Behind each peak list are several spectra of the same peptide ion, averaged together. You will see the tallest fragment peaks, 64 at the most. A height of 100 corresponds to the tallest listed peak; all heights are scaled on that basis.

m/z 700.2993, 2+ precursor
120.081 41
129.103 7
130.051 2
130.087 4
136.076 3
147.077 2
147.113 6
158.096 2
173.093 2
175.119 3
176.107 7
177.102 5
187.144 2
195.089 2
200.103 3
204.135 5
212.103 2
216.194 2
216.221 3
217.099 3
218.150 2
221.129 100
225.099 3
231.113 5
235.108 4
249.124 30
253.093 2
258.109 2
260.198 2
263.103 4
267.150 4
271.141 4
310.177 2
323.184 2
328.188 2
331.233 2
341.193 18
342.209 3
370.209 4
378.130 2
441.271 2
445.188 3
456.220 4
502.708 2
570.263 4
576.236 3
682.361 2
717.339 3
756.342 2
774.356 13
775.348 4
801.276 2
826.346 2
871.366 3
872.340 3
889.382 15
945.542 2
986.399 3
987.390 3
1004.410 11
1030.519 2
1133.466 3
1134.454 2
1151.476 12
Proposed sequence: TFFDN(+0.98)GFNDHGK (high, 99%)
Modified residues: deamidation on N5 | Calculated monoisotopic mass: 1398.5840 Da | Explained intensity: 79% | Cleavages seen: 10 of 11 | Source protein: Outer membrane protein W (ompW, P0A915) | Position in protein: 129-140
Peak annotations: [(147.113, "y1+"), (204.135, "y2+"), (341.193, "y3+"), (456.220, "y4+"), (570.263, "y5+"), (717.339, "y6+"), (774.356, "y7+"), (889.382, "y8+"), (1004.410, "y9+"), (502.708, "y9++"), (1151.476, "y10+"), (576.236, "y10++"), (249.124, "b2+"), (129.103, "y1-H2O+"), (130.087, "y1-NH3+"), (323.184, "y3-H2O+"), (756.342, "y7-H2O+"), (871.366, "y8-H2O+"), (986.399, "y9-H2O+"), (987.390, "y9-NH3+"), (1133.466, "y10-H2O+"), (1134.454, "y10-NH3+"), (231.113, "b2-H2O+"), (221.129, "a2+"), (195.089, "internal HG"), (225.099, "internal DH-CO"), (235.108, "internal FD-CO"), (253.093, "internal DH"), (263.103, "internal FD"), (378.130, "internal FDN(+0.98)"), (120.081, "F immonium"), (775.348, "y7+ isotope")]

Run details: Biological source: Escherichia coli. MS/MS fragmentation: HCD.